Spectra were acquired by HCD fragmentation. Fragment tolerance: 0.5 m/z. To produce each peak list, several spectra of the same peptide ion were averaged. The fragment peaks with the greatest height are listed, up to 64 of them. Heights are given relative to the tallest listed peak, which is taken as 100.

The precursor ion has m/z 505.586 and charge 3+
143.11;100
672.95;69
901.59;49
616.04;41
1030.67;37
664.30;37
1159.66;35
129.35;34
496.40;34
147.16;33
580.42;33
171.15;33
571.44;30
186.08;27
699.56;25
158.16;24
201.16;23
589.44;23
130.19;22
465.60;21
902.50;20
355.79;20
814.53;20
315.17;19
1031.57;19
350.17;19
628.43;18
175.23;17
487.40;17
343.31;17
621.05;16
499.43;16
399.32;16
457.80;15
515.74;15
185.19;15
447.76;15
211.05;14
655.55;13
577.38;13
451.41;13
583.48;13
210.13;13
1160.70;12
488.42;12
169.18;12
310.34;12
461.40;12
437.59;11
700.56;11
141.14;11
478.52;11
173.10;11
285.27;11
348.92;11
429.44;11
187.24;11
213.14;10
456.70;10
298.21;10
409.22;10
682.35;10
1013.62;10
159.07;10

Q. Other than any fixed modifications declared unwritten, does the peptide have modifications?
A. No, nothing to report.

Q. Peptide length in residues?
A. 14 residues in total.

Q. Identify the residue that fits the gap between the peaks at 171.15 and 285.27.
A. The residue matching the gap of 114.12 is asparagine (N), residue mass 114.04.

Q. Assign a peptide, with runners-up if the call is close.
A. AVNAEESDAERPVK
Reliability: 0.99

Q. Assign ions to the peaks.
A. a2 143.11, y1 147.16, b2 171.15, b3 285.27, y3 343.31, y8++ 451.41, y4 499.43, y9++ 515.74, y10++ 580.42, y11++ 616.04, y5 628.43, y12++ 672.95, y6 699.56, y6 isotope 700.56, y7 814.53, y8 901.59, y8 isotope 902.50, y9-NH3 1013.62, y9 1030.67, y9 isotope 1031.57, y10 1159.66, y10 isotope 1160.70

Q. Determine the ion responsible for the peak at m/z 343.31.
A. At m/z 343.31: y3, corresponding to the last 3 residues (PVK), charge 1+.

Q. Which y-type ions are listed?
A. y1, y3, y4, y5, y6, y7, y8, y9, y10, y11 and y12.